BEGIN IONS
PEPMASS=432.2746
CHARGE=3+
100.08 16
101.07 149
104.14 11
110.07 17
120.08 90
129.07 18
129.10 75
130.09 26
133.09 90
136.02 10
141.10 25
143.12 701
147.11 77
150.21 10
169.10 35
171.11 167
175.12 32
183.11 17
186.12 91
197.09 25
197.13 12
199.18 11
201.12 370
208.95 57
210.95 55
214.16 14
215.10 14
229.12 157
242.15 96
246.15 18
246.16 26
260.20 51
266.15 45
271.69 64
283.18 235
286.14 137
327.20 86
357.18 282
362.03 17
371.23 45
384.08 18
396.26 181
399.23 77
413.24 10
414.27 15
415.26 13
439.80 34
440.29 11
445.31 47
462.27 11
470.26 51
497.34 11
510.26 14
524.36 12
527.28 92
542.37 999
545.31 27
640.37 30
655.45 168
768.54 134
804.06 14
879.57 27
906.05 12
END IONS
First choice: AVDLQILPK[+57.0215]IK (0.90)
Modified residues: carbamidomethylation on K9 | Formula: C60H107N15O16 | Theoretical neutral mass: 1293.8020 Da | Precursor mass error: -0.0 ppm | Bonds covered: 9 of 10 | Protein's organism: Mus musculus | Order not fixed by the main ion series: A1-V2
Fragment assignments: 101.07: imm Q | 129.10: y1-H2O | 130.09: y1-NH3 | 143.12: a2 | 147.11: y1 | 171.11: b2 | 201.12: int DL-CO | 214.16: int LQ-CO | 215.10: int VD | 229.12: int DL | 242.15: int LQ | 260.20: y2 | 271.69: y4++ | 283.18: int PK[+57.0215] | 286.14: b3 | 357.18: int DLQ | 371.23: a4 | 396.26: int LPK[+57.0215] | 399.23: b4 | 440.29: y7-NH3++ | 445.31: y3 | 470.26: int DLQI | 510.26: b5-NH3 | 524.36: y4-H2O | 527.28: b5 | 542.37: y4 | 640.37: b6 | 655.45: y5 | 768.54: y6 | 879.57: y7-NH3

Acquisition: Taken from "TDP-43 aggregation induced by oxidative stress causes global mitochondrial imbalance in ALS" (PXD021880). The origin of the sample is Mus musculus. Digestion of the proteins employed trypsin. The instrument was Q Exactive HF. Processing: isotope clusters collapsed and converted to charge 1; other peaks left as measured.